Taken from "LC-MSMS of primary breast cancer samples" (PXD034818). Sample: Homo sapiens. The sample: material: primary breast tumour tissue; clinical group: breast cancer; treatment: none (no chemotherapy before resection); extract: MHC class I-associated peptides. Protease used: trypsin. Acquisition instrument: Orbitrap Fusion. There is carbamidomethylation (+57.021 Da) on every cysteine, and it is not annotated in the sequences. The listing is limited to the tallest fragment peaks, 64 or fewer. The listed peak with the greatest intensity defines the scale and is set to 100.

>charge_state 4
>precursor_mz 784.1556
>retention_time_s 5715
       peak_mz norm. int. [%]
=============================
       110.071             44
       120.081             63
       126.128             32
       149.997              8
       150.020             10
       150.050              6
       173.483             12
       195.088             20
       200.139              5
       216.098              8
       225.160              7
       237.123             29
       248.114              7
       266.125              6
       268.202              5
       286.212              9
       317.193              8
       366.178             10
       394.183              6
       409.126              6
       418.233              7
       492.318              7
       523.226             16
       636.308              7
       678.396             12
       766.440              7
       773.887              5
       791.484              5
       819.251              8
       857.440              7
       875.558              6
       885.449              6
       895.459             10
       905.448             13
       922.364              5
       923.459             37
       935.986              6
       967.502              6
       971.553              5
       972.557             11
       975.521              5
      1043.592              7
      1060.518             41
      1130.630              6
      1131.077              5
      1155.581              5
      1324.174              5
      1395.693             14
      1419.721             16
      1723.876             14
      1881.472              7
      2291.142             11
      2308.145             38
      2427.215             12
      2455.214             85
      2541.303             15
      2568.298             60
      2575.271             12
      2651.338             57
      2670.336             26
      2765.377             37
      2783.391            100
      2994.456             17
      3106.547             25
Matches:
1. HGAGAEISTVHPEQYAKRFLDFITNIFA at M+1 (probable)
Modifications: none
Molecular formula: C144H214N38O41
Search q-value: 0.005
Observed mass: 3132.593 Da (M+1 peak)
Stretches of unproven order: H1-G2, G4-A5, S8-V10, P12-D21, T24-N25, F27-A28
Assigned peaks: 237.123 y2; 195.088 b2; 266.125 b3; 394.183 b5; 523.226 b6; 636.308 b7; 923.459 b10; 1060.518 b11; 2308.145 b21; 2455.214 b22; 2568.298 b23; 2783.391 b25; 248.114 b3-H2O; 905.448 b10-H2O; 2651.338 b24-H2O; 2765.377 b25-H2O; 895.459 a10; 2427.215 a22; 200.139 internal AK; 216.098 internal TN; 110.071 imm. H; 120.081 imm. F